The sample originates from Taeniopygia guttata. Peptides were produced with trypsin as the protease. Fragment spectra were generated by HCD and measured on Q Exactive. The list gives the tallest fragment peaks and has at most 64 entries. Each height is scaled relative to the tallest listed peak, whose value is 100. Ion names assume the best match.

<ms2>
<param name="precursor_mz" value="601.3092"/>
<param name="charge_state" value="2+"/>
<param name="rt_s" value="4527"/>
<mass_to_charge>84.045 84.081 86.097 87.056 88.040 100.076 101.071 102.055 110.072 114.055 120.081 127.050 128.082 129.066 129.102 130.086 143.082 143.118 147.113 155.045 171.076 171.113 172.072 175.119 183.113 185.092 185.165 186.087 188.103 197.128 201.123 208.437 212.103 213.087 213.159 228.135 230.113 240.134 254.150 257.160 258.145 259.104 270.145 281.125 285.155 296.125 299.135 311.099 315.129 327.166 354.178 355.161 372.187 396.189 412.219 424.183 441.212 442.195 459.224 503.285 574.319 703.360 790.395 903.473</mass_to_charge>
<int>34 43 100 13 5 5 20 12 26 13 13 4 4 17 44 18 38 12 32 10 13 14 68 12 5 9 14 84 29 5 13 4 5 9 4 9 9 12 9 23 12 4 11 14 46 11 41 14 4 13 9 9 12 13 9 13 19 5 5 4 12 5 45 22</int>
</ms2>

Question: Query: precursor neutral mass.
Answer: It is 1200.604 Da, since (m/z − 1.00728) × 2 gives that value.

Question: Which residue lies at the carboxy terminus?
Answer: Lysine [K].

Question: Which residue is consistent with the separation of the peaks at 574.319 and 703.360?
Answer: Gap of 129.041 observed, consistent with residue mass 129.043 for glutamate (E).

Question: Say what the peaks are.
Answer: [(84.045, "immonium E-18"), (84.081, "immonium K-17"), (86.097, "immonium L/I"), (88.040, "immonium D"), (101.071, "immonium Q"), (102.055, "immonium E"), (114.055, "b1"), (129.102, "y1-18"), (130.086, "y1-17"), (143.082, "a2"), (147.113, "y1"), (171.076, "b2"), (281.125, "b3-18"), (299.135, "b3"), (315.129, "internal ADQ"), (412.219, "b4"), (503.285, "y4"), (574.319, "y5"), (703.360, "y6"), (790.395, "y7"), (903.473, "y8")]

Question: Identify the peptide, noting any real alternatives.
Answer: {"(+42.01)-AGQISEADQIK": "almost certain, 98%"}

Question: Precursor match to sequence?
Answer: The calculated m/z equals 601.3066; accordingly, the error equals +4.3 ppm.